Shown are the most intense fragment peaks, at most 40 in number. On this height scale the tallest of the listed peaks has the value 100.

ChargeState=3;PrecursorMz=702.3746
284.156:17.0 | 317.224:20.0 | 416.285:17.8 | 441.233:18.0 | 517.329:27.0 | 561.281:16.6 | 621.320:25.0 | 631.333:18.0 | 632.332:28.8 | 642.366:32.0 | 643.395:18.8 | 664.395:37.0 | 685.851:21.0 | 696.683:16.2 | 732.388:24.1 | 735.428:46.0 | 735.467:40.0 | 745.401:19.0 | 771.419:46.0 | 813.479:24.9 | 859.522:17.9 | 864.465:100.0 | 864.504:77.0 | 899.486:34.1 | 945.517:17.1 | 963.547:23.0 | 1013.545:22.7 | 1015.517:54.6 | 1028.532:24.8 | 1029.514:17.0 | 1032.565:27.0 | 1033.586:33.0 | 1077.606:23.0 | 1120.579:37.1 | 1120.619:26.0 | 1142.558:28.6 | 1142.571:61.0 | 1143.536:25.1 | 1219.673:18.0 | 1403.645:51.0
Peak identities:
317.224  y3 +AVK
416.285  y4 +V
517.329  y5 +T
664.395  y6 +F
735.428  y7 +A
963.547  y9 +VE
1077.606  y10 +N
771.419  b7
899.486  b8 +Q
1028.532  b9 +E
1142.571  b10 +N
621.320  b11++ +V
685.851  b12++ +E
441.233  b4-NH3
Candidate: KLSEALEQENVEAFTVAVK
Confidence: 99%
Could also be: none close
Modifications: none
Formula: C93H153N23O32
Calculated monoisotopic mass: 2104.1052 Da
Precursor error: -1.5 ppm
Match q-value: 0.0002
From protein: Beta-soluble NSF attachment protein isoform B (D915_002740, A0A4E0RFH1)
Location: 245-263
Protein's organism: Fasciola hepatica

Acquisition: Sample from Fasciola hepatica. Experimental condition: material: extracellular vesicles from excretory-secretory products; time: adult stage, 5 h culture; extract: gravity flow dialysis isolation. Proteolytic enzyme: trypsin.